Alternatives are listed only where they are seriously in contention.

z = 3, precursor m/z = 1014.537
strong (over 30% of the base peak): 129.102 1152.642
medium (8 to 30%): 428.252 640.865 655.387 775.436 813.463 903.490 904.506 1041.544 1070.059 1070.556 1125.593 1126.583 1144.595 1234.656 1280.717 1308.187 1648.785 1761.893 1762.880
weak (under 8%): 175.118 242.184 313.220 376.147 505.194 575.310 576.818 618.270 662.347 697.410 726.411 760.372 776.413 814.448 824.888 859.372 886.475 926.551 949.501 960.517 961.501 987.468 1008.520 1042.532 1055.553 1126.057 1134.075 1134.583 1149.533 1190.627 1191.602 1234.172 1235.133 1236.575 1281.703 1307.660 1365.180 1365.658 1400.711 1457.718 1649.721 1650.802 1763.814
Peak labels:
* 175.12 = y1+
* 655.39 = y6+
* 813.46 = y8+
* 926.55 = y9+
* 1152.64 = y11+
* 576.82 = y11++
* 1280.72 = y12+
* 640.87 = y12++
* 697.41 = y13++
* 949.50 = y17++
* 1041.54 = y19++
* 1070.06 = y20++
* 1134.08 = y21++
* 1190.63 = y22++
* 1307.66 = y24++
* 1365.18 = y25++
* 1400.71 = y26++
* 242.18 = b2+
* 313.22 = b3+
* 428.25 = b4+
* 575.31 = b5+
* 662.35 = b6+
* 775.44 = b7+
* 903.49 = b8+
* 960.52 = b9+
* 1144.60 = b11+
* 760.37 = b14++
* 1648.79 = b15+
* 824.89 = b15++
* 1761.89 = b16+
* 1125.59 = y21-NH3++
* 886.48 = b8-NH3+
* 1126.58 = b11-H2O+
* 1008.52 = precursor-H2O+++
* 376.15 = internal PYD
* 505.19 = internal PYDE
* 1070.56 = y20++ isotope
* 1134.58 = y21++ isotope
Call: KLADFSLQGPSPYDEIKPEISAPGVNIR
Estimated probability: 0.99
Modified residues: none
Formula: C137H217N35O43
Share of listed intensity explained: 68%
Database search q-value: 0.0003
Source protein: Bacillopeptidase F (bpr, P16397)
Taxon: Bacillus subtilis
Neutral mass: 3040.589 Da
Order not shown by the fragments: K1-L2, P10-S11, P12-D14, P18-E19, S21-A22, P23-I27

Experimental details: The sample was prepared from Bacillus subtilis. The proteins had been digested by trypsin. The peptides were measured on Q Exactive.